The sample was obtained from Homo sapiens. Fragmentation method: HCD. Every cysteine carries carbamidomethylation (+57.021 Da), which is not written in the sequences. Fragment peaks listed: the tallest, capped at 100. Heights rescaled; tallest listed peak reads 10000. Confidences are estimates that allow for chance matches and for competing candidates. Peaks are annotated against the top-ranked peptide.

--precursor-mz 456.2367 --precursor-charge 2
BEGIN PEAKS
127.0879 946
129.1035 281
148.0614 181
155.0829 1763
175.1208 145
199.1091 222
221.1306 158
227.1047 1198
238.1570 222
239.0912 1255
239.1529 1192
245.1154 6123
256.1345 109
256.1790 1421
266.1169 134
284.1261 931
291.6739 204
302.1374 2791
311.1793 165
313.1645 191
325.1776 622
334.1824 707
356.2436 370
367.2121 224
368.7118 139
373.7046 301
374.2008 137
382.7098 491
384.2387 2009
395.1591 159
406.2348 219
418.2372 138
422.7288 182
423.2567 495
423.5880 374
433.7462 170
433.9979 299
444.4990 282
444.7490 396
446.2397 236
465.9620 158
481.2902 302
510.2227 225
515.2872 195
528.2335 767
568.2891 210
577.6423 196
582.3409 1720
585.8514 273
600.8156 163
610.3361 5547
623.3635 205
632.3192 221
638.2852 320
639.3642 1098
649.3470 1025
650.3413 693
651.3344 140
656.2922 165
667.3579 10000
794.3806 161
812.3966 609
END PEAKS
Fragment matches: [(127.09, "internal GP-CO"), (148.06, "y1+"), (155.08, "internal GP"), (227.10, "y2-H2O+"), (239.15, "b2-NH3+"), (245.12, "y2+"), (256.18, "b2+"), (284.13, "y3-H2O+"), (302.14, "y3+"), (325.18, "b6-H2O++"), (334.18, "b6++"), (356.24, "a3+"), (367.21, "b3-NH3+"), (373.70, "b7-H2O++"), (382.71, "b7++"), (384.24, "b3+"), (481.29, "b4+"), (510.22, "y5-H2O+"), (528.23, "y5+"), (582.34, "a5+"), (610.34, "b5+"), (638.29, "y6-H2O+"), (639.36, "a6+"), (649.35, "b6-H2O+"), (656.29, "y6+"), (667.36, "b6+"), (794.38, "y7-H2O+"), (812.40, "y7+")]
Assignment: VRQPEGPE, 99%
Modifications: none
Molecular formula: C38H62N12O14
Monoisotopic mass: 910.4508 Da
Intensity explained: 83%
Bonds covered: 7 of 7
Protein: Killer cell lectin-like receptor subfamily G member 2 (KLRG2, A4D1S0)
Species: Homo sapiens
Observed mass: 910.459 Da